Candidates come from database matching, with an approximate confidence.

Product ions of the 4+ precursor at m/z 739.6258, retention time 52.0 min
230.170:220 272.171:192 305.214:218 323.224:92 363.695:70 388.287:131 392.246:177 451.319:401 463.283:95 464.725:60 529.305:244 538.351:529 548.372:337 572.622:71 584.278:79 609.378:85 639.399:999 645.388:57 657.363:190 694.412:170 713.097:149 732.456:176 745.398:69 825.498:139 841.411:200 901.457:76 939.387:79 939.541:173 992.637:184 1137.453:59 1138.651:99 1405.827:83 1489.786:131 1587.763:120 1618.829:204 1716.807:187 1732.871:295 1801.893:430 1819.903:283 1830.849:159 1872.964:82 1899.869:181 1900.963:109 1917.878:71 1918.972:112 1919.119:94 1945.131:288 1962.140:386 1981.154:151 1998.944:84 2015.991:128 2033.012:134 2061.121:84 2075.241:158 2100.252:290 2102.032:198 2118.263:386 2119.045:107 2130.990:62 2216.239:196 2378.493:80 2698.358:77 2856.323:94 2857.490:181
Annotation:
ion	m/z
y1	451.32
y2	538.35
y3	639.40
y5	825.50
y6	939.54
b1	392.25
b2	529.31
b3	657.36
b5	939.39
b8	1587.76
b9	1716.81
b10	1830.85
b11	1917.88
b13	2130.99
b4-H3PO4^2+	363.70
b5-H3PO4	841.41
b6-H3PO4^2+	464.73
b7-H2O	1137.45
b8-H3PO4	1489.79
b8-H3PO4^2+	745.40
b9-H3PO4	1618.83
b10-H3PO4	1732.87
b11-H3PO4	1819.90
b11-H2O	1899.87
b12-H3PO4	1918.97
b12-H2O	1998.94
b13-H3PO4	2033.01
cleaved tag	305.21
Possible sequences: {"(+304.21)-SHQS(+79.97)DSEK(+304.21)ENSVNSVTSK(+304.21)": "98%"}
Mods: a TMTpro tag on the N-terminus, phosphorylation on S4, a TMTpro tag on K8 and a TMTpro tag on K18
Molecular formula: C101[13C]21H203N28[15N]6O47P
Precursor mass error: -2.1 ppm
From protein: Pseudouridylate synthase PUS7L (Pus7l, Q8CE46)
Location: 100-117
Measured neutral mass: 2954.474 Da
Stretches of unproven order: S4-D5, S6-K8, S14-V15

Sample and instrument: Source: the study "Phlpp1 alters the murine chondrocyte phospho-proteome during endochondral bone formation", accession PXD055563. Species: Mus musculus. Experimental condition: material: chondrocytes; extract: phosphopeptide enriched (Fe-NTA); fraction: 08. Digest: trypsin. The instrument was Orbitrap Fusion Lumos.